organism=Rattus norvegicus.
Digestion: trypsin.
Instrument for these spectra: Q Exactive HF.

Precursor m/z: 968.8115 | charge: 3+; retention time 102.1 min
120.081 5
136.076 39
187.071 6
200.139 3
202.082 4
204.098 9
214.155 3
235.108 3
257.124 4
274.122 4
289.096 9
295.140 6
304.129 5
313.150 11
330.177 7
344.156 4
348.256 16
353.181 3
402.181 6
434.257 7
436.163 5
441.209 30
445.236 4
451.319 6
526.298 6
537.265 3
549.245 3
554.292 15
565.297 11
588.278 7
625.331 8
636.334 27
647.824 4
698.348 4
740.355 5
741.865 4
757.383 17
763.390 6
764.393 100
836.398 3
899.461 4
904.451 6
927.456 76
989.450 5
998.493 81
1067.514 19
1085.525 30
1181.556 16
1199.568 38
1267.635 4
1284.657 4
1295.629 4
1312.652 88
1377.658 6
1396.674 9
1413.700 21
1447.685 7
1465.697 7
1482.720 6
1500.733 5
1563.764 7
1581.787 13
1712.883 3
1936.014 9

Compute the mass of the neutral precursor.
Subtract 1.00728 from the m/z and multiply the result by 3: 2903.413 Da.

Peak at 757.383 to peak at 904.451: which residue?
The spacing comes out at 147.068. That corresponds to phenylalanine (F), residue mass 147.068.

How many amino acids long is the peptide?
The peptide is 23 residues long.

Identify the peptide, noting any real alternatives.
- (tmtpro)-EMAQYASNITSVLC(cam)QFPSQQIAN [high]

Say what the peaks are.
120.081 [immonium F] | 136.076 [immonium Y] | 187.071 [y2-NH3] | 202.082 [int(SN)] | 204.098 [y2] | 235.108 [int(YA)] | 257.124 [int(QQ)] | 274.122 [int(LC(cam))] | 289.096 [int(C(cam)Q)] | 295.140 [int(PSQ-H2O)] | 313.150 [int(PSQ)] | 344.156 [int(SQQ)] | 402.181 [int(LC(cam)Q)] | 434.257 [b1] | 436.163 [int(C(cam)QF)] | 441.209 [int(PSQQ)] | 445.236 [y4] | 549.245 [int(LC(cam)QF)] | 554.292 [int(PSQQI)] | 565.297 [b2] | 625.331 [int(PSQQIA)] | 636.334 [b3] | 740.355 [y7-NH3] | 757.383 [y7] | 764.393 [b4] | 899.461 [a5] | 904.451 [y8] | 927.456 [b5] | 998.493 [b6] | 1067.514 [b7-H2O] | 1085.525 [b7] | 1181.556 [b8-H2O] | 1199.568 [b8] | 1284.657 [a9] | 1295.629 [b9-NH3] | 1312.652 [b9] | 1396.674 [b10-NH3] | 1413.700 [b10] | 1482.720 [b11-H2O] | 1500.733 [b11] | 1581.787 [b12-H2O] | 1712.883 [b13]

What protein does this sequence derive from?
Acetyl-CoA carboxylase 1 (Acaca, P11497), residues 920 to 942.

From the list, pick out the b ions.
b1, b2, b3, b4, b5, b6, b7, b8, b9, b10, b11 and b13.

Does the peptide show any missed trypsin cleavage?
Missed sites: 0.